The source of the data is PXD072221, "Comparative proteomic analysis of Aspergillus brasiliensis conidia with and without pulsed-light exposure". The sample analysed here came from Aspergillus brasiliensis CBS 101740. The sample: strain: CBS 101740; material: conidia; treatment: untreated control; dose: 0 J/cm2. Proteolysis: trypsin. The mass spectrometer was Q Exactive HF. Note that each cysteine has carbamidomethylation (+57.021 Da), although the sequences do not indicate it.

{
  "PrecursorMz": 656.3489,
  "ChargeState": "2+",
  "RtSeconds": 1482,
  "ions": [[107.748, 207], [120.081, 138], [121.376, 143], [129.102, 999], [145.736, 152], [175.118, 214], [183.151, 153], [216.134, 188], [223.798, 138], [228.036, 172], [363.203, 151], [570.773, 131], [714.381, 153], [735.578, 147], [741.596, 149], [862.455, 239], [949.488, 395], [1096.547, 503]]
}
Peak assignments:
* 1096.547 = y10
* 949.488 = y9
* 862.455 = y8
* 175.118 = y1
* 216.134 = b2
* 363.203 = b3
* 120.081 = imm F
Best candidate: SKFSSSEVTALR
Match confidence: probable, 90%
Lower-ranked matches: none
PTMs: none | Molecular formula: C56H94N16O20 | Theoretical neutral mass: 1310.6830 Da | Mass error: +0.2 ppm | Bond coverage: 4 of 11 | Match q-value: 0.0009 | From protein: Uncharacterized protein (ASPBRDRAFT_180929, A0A1L9UGB3) | Species: Aspergillus brasiliensis | Measured neutral mass: 1310.683 Da | Order not fixed by the main ion series: S1-K2, S5-L11